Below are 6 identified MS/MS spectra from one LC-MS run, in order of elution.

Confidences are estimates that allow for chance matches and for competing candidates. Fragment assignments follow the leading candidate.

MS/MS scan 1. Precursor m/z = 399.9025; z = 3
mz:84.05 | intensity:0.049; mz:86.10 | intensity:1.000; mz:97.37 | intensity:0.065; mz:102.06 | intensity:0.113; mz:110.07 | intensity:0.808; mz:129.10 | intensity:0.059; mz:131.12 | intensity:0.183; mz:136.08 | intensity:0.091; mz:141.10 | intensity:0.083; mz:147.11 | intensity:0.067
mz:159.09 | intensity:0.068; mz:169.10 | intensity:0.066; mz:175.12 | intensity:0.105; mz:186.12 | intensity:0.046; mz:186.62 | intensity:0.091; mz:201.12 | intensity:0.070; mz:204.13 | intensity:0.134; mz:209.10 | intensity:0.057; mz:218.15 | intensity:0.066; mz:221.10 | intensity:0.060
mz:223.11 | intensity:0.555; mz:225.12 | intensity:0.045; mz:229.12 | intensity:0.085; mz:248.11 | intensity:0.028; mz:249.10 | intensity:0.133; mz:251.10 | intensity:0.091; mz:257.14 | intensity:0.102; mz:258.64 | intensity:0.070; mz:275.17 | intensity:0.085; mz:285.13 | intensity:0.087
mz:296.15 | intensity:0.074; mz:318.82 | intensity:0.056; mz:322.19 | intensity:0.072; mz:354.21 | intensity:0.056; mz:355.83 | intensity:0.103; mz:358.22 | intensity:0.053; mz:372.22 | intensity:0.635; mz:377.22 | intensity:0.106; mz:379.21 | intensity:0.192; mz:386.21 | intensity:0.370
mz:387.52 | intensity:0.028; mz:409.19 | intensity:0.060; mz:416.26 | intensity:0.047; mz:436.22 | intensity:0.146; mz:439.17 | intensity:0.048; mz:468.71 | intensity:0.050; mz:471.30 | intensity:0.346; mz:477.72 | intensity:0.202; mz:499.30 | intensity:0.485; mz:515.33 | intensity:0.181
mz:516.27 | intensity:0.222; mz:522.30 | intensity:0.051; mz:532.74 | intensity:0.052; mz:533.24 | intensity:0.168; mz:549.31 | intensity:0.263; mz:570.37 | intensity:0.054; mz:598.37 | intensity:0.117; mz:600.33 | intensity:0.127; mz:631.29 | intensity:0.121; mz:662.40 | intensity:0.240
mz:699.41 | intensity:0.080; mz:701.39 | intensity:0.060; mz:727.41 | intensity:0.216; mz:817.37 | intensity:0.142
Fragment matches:
ion	m/z
y1 +K	147.11
y2 +G	204.13
y3 +A	275.17
y4 +P	372.22
y4++	186.62
y6 +EV	600.33
y7 +V	699.41
b4	386.21
b5 +I	499.30
b6 +V	598.37
b7 +E	727.41
y1-H2O	129.10
y2-H2O	186.12
y4-H2O	354.21
a4	358.22
a5	471.30
a6	570.37
imm. E-H2O	84.05
imm. L/I	86.10
imm. E	102.06
Peptide: RTGAIVEVPAGK
ID confidence: 0.99
Molecular formula: C52H92N16O16 | Calculated monoisotopic mass: 1196.6877 Da | Backbone bonds with an ion: 8 of 11 | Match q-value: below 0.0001 | Taxon: Paracoccus denitrificans | Observed mass: 1196.686 Da
Another precursor seems to contribute: LQHWDHGFR, charge 3, m/z 399.20; its peaks: y1 175.12, y2 322.19, b3 379.21, y4 516.27, y5 631.29, b6 817.37

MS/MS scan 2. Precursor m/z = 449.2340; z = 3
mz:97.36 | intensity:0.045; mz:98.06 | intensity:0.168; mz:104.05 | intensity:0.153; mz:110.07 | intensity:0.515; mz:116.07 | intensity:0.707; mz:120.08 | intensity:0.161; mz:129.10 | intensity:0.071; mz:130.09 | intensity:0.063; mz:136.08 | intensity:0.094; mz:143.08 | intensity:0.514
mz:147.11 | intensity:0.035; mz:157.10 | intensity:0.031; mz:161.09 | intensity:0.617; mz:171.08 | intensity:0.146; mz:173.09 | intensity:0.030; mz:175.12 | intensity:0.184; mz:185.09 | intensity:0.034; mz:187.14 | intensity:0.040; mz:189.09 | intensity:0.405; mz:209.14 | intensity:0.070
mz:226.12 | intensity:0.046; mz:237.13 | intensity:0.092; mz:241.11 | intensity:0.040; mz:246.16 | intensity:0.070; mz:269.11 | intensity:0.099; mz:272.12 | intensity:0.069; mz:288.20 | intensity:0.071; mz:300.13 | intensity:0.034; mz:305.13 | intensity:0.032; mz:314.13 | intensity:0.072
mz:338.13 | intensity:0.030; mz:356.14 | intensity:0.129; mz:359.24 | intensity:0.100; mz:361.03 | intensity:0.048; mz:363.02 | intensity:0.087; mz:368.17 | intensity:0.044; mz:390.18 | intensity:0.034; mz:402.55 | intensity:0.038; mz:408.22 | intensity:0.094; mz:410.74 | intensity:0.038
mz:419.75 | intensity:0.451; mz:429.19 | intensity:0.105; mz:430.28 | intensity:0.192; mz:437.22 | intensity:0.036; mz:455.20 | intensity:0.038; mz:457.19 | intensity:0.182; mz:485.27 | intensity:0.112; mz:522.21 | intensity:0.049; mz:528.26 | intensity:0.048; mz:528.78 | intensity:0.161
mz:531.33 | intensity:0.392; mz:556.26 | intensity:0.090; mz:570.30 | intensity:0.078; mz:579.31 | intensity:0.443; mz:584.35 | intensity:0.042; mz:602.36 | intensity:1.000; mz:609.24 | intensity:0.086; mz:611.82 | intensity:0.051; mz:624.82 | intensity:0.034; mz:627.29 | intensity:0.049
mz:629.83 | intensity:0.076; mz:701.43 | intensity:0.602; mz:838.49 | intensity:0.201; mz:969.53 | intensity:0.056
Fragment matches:
ion	m/z
y1 +R	175.12
y2 +A	246.16
y3 +L	359.24
y4 +A	430.28
y5 +T	531.33
y6 +A	602.36
y7 +V	701.43
y8 +H	838.49
y8++	419.75
y9 +M	969.53
y9++	485.27
y10++ +S	528.78
y11++ +T	579.31
y12++ +T	629.83
b2 +ST	189.09
y6-H2O	584.35
y8-H2O++	410.74
y11-H2O++	570.30
b2-H2O	171.08
b3-H2O	272.12
b6-H2O++	314.13
a2	161.09
internal AT	173.09
internal HV-CO	209.14
internal HV	237.13
internal MH-CO	241.11
internal MH	269.11
internal SMH-H2O	338.13
internal SMH	356.14
internal MHV	368.17
internal SMHV	455.20
internal TSMH	457.19
imm. M	104.05
imm. H	110.07
Peptide: STTSMHVATALAR
ID confidence: 0.99
Molecular formula: C55H96N18O19S | Calculated monoisotopic mass: 1344.6820 Da | Backbone bonds with an ion: 12 of 12 | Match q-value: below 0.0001 | Taxon: Paracoccus denitrificans | Observed mass: 1344.680 Da

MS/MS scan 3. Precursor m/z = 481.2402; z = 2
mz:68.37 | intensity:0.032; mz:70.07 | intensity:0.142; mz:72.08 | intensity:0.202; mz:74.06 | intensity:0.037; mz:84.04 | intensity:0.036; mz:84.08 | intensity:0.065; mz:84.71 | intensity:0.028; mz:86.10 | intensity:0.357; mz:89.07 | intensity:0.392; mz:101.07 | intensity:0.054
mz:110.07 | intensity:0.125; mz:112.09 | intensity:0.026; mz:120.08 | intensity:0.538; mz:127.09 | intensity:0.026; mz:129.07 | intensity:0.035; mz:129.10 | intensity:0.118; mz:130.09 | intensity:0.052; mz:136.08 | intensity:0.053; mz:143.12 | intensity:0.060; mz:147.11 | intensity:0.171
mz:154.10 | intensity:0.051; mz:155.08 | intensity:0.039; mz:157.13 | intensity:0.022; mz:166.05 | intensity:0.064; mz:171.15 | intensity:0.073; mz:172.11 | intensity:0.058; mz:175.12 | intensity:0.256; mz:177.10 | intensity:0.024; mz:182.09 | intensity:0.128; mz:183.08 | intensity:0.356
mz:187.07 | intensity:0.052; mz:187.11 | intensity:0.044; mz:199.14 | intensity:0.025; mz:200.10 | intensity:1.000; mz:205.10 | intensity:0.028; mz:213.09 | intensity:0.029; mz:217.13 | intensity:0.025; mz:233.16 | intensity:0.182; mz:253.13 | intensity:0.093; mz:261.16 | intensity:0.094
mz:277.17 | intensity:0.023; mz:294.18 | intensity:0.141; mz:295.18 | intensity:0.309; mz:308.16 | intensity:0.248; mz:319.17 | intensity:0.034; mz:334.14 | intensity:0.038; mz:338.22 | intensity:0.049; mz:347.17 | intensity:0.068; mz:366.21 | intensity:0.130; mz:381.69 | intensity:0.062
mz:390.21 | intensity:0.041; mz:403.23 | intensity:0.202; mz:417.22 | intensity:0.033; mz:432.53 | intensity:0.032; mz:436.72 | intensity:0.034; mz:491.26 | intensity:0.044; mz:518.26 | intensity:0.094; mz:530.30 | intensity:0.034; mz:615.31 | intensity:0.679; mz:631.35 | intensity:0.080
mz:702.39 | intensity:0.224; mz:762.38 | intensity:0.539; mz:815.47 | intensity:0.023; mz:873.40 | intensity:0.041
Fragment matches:
ion	m/z
y1 +R	175.12
y3 +ID	403.23
y4 +D	518.26
y5 +P	615.31
y5++	308.16
y6 +F	762.38
y6++	381.69
b2 +AQ	200.10
b3 +F	347.17
y7-NH3	873.40
y7-H2O++	436.72
b2-H2O	182.09
b2-NH3	183.08
a2	172.11
a3	319.17
internal PD	213.09
imm. P	70.07
imm. Q-NH3	84.04
imm. L/I	86.10
imm. Q	101.07
imm. R-NH3	112.09
imm. F	120.08
Peptide: AQFPDIDR
ID confidence: 0.99
Molecular formula: C42H64N12O14 | Calculated monoisotopic mass: 960.4665 Da | Backbone bonds with an ion: 5 of 7 | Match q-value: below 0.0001 | Taxon: Paracoccus denitrificans | Observed mass: 960.466 Da

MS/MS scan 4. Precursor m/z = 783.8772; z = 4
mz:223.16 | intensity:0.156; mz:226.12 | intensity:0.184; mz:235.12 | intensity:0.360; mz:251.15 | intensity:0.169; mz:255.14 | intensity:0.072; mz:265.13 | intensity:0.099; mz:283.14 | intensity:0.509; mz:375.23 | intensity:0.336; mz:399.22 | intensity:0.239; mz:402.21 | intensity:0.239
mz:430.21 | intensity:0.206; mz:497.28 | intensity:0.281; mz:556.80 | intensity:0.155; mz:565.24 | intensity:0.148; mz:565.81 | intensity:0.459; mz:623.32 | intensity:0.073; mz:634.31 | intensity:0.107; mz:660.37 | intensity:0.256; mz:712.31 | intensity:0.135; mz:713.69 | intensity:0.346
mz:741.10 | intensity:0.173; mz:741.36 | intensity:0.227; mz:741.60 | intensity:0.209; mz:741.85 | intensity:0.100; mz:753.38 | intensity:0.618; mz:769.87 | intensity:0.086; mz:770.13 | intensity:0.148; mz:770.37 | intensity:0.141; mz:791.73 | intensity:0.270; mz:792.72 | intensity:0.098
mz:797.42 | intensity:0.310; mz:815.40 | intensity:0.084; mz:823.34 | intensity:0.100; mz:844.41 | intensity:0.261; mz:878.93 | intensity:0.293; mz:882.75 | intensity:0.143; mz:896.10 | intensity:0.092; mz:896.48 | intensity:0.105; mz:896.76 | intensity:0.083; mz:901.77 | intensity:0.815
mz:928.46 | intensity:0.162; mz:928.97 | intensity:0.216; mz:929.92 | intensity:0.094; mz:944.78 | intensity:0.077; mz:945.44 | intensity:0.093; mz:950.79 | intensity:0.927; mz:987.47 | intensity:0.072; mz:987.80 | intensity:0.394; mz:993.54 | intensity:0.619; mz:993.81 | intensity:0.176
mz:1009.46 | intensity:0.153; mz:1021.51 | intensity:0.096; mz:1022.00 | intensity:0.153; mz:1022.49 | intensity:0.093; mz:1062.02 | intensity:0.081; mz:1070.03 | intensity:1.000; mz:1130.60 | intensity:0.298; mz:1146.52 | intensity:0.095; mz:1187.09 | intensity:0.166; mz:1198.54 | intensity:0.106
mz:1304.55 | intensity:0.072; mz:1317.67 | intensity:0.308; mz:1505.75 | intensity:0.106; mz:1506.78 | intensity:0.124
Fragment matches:
ion	m/z
y3 +ISR	375.23
y6 +GID	660.37
y7 +H	797.42
y7++	399.22
y9 +PV	993.54
y9++	497.28
y10 +H	1130.60
y10++	565.81
y11++ +D	623.32
y13 +PY	1505.75
y13++	753.38
y16++ +GGH	878.93
y17++ +V	928.46
y18++ +W	1021.51
y19++ +P	1070.03
y19+++	713.69
y21++ +PH	1187.09
y21+++	791.73
y22+++ +A	815.40
y23+++ +S	844.41
y24+++ +D	882.75
y25+++ +G	901.77
y26+++ +F	950.79
b3 +GPQ	283.14
b4 +F	430.21
y10-H2O++	556.80
b3-H2O	265.13
a3	255.14
a4	402.21
internal PQ	226.12
internal PH	235.12
internal PWVGGH	634.31
y17++ iso1	928.97
y18++ iso1	1022.00
Peptide: GPQFGDSAPHPWVGGHPYDHPVHGIDISR
ID confidence: 0.99
Molecular formula: C142H198N42O40 | Calculated monoisotopic mass: 3131.4750 Da | Backbone bonds with an ion: 17 of 28 | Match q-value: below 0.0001 | Taxon: Paracoccus denitrificans | Observed mass: 3131.480 Da

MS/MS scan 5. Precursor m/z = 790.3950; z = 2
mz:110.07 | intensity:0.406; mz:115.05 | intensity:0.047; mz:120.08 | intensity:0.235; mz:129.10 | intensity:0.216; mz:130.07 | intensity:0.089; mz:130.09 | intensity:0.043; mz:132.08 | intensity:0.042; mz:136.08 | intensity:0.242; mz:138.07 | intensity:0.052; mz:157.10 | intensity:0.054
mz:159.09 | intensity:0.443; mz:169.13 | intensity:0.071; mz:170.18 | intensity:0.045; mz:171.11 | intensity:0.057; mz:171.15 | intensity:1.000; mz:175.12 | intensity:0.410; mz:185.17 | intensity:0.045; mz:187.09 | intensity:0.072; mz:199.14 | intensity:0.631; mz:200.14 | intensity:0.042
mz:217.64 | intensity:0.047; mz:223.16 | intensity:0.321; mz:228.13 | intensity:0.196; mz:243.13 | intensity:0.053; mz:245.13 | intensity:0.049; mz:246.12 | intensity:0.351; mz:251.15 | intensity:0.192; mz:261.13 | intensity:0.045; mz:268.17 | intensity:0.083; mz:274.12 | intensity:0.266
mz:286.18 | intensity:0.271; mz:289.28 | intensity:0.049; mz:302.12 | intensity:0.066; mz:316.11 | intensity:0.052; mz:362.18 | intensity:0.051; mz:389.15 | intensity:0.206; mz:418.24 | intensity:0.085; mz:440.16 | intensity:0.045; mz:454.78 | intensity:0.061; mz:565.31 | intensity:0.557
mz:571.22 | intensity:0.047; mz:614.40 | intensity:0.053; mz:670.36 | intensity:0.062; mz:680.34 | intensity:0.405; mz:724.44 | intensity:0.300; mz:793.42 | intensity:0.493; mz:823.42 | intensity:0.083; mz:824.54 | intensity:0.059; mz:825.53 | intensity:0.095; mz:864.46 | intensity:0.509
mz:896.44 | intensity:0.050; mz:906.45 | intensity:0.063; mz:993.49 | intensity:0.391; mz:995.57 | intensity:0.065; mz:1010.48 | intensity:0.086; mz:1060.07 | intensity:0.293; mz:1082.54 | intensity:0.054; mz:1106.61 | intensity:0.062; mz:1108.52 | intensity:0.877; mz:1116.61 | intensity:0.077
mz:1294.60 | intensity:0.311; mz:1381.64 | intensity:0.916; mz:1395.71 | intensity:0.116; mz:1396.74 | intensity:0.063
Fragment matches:
ion	m/z
y1 +R	175.12
y4 +AAT	418.24
y5 +F	565.31
y6 +D	680.34
y7 +L	793.42
y8 +A	864.46
y9 +E	993.49
y10 +D	1108.52
y11 +W	1294.60
y12 +S	1381.64
b2 +VV	199.14
b3 +S	286.18
b3-H2O	268.17
a2	171.15
internal SW-CO	246.12
internal SW	274.12
internal DEA	316.11
internal SWD	389.15
imm. F	120.08
imm. W	159.09
Peptide: VVSWDEALDFAATR
ID confidence: 0.90
Molecular formula: C71H106N18O23 | Calculated monoisotopic mass: 1578.7678 Da | Backbone bonds with an ion: 10 of 13 | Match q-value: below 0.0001 | Taxon: Paracoccus denitrificans | Observed mass: 1578.775 Da

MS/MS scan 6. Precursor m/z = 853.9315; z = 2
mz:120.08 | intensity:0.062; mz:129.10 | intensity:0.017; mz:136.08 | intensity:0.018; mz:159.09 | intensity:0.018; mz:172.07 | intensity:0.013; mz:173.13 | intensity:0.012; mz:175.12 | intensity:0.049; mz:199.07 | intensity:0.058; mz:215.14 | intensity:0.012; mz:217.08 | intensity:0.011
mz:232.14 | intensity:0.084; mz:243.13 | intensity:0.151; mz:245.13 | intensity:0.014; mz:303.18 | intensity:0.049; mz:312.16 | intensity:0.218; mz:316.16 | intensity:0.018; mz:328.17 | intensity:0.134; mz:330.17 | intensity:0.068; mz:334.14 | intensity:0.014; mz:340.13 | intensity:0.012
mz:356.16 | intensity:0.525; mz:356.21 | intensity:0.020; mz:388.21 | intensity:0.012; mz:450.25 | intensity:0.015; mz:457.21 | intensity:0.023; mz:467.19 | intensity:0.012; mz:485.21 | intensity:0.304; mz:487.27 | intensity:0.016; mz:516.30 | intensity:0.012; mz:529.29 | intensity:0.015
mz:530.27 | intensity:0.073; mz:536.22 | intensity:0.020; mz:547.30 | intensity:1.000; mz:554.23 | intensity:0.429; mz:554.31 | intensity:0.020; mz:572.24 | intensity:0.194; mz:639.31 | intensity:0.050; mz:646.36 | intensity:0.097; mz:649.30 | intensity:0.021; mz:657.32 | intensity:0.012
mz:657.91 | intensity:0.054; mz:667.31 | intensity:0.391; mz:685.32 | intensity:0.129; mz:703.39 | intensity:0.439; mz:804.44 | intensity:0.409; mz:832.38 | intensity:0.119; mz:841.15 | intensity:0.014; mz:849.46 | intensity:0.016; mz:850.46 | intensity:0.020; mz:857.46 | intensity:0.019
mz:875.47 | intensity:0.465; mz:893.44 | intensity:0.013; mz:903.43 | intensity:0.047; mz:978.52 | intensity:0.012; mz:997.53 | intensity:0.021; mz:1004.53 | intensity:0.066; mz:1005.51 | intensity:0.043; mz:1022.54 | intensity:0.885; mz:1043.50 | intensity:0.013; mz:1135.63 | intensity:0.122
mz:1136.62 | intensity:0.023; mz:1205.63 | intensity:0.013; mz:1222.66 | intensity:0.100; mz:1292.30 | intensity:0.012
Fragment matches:
ion	m/z
y1 +R	175.12
y2 +G	232.14
y3 +A	303.18
y4 +F	450.25
y5 +P	547.30
y6 +V	646.36
y7 +G	703.39
y8 +T	804.44
y9 +A	875.47
y10 +F	1022.54
y11 +I	1135.63
y12 +S	1222.66
b3 +(pyro)-QMI	356.16
b4 +E	485.21
b5 +S	572.24
b6 +I	685.32
b7 +F	832.38
b8 +A	903.43
y5-NH3	530.27
y9-H2O	857.46
y10-H2O	1004.53
y10-NH3	1005.51
y12-NH3	1205.63
b4-H2O	467.19
b5-H2O	554.23
b6-H2O	667.31
a3	328.17
a4	457.21
internal ES-H2O	199.07
internal IE-CO	215.14
internal ES	217.08
internal IE	243.13
internal PF	245.13
internal IES-H2O	312.16
internal PFA	316.16
internal IES	330.17
imm. F	120.08
Peptide: (pyro)-QMIESIFATGVPFAGR
ID confidence: 0.99
Molecular formula: C78H119N19O22S | Calculated monoisotopic mass: 1705.8498 Da | Backbone bonds with an ion: 13 of 15 | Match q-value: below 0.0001 | Taxon: Paracoccus denitrificans | Observed mass: 1705.848 Da

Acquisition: Derived from Paracoccus denitrificans SD1. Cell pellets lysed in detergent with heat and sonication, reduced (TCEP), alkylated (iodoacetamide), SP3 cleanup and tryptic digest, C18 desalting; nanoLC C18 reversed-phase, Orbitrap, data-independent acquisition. Sample details: material: cells. Peptides were generated by digestion with trypsin. Data were collected with HCD fragmentation on Orbitrap Exploris 480.